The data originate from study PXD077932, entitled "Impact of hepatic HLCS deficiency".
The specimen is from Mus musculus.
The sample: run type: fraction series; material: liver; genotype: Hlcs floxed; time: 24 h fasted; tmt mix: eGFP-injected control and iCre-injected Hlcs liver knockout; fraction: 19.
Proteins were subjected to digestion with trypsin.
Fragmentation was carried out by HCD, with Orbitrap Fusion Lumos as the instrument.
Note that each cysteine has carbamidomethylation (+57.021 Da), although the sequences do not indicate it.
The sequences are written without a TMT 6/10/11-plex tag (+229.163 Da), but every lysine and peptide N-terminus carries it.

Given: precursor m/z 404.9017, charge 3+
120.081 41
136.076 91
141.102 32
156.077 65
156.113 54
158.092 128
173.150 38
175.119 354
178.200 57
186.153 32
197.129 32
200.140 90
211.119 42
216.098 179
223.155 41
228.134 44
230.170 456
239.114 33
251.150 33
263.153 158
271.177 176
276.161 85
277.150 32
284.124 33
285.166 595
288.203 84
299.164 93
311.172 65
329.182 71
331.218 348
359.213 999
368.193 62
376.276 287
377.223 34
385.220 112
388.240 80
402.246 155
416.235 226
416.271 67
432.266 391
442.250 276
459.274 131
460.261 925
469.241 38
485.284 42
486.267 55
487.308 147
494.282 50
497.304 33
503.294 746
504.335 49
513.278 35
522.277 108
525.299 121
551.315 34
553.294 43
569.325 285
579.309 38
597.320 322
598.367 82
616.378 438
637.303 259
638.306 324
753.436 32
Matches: {"ETHLTNLR": 0.99}
Modifications: only the fixed ones | Elemental formula: C49[13C]4H90N15[15N]O16 | Monoisotopic mass: 1211.6825 Da | Error: +0.6 ppm | Intensity explained: 68% | Bond coverage: 7 of 7 | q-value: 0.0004 | Measured neutral mass: 1211.683 Da | Order not fixed by the main ion series: none
Matched peaks:
| m/z | ion |
|---|---|
| 158.092 | y1-NH3 |
| 175.119 | y1 |
| 200.140 | int NL-CO |
| 211.119 | int TH-CO |
| 216.098 | int TN |
| 223.155 | int HL-CO |
| 228.134 | int NL |
| 230.170 | tag ion |
| 239.114 | int TH |
| 251.150 | int HL |
| 271.177 | y2-NH3 |
| 288.203 | y2 |
| 299.164 | b3^2 |
| 311.172 | int LTN-H2O |
| 329.182 | int LTN |
| 331.218 | a1 |
| 359.213 | b1 |
| 377.223 | y6^2 |
| 385.220 | y3-NH3 |
| 402.246 | y3 |
| 432.266 | a2 |
| 442.250 | b2-H2O |
| 460.261 | b2 |
| 485.284 | y4-H2O |
| 486.267 | y4-NH3 |
| 503.294 | y4 |
| 569.325 | a3 |
| 579.309 | b3-H2O |
| 597.320 | b3 |
| 598.367 | y5-H2O |
| 616.378 | y5 |
| 753.436 | y6 |